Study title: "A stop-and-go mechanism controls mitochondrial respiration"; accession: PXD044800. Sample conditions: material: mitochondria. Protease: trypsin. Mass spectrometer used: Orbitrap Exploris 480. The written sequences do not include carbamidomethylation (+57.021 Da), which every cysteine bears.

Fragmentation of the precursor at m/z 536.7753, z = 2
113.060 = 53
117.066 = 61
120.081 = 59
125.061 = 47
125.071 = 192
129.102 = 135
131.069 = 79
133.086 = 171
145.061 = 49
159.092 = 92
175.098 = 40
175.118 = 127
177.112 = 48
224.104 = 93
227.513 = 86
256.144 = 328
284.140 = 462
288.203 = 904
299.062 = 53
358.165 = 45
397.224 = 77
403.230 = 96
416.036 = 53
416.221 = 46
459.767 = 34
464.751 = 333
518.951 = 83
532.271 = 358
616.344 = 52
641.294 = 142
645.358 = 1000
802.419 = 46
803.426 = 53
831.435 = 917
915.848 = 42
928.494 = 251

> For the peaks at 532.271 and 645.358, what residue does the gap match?
With a residue mass of 113.084, leucine or isoleucine (L/I) matches the gap of 113.087.

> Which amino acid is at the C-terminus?
It is arginine (R).

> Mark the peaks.
y1 +R = 175.118 | y2 +L = 288.203 | y3 +D = 403.230 | y4 +E = 532.271 | y5 +I = 645.358 | y6 +W = 831.435 | y6^2 = 416.221 | y7 +P = 928.494 | y7^2 = 464.751 | b2 +GS = 145.061 | b3-18 = 224.104 | a2 = 117.066 | int PW-28 = 256.144 | int PW = 284.140 | int PWI = 397.224 | int PWIED = 641.294 | imm W = 159.092

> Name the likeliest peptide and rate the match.
GSPWIEDLR (prob. 0.99)

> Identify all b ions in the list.
b2.

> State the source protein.
Mitochondrial escape protein 2 (YME2, P32843), residues 185 to 193.

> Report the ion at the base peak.
m/z 645.358 is labelled y5, which refers to the last 5 residues (IEDLR), charge 1+.

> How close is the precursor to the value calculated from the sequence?
The theoretical value, m/z 536.7747, yields a relative error of +1.1 ppm.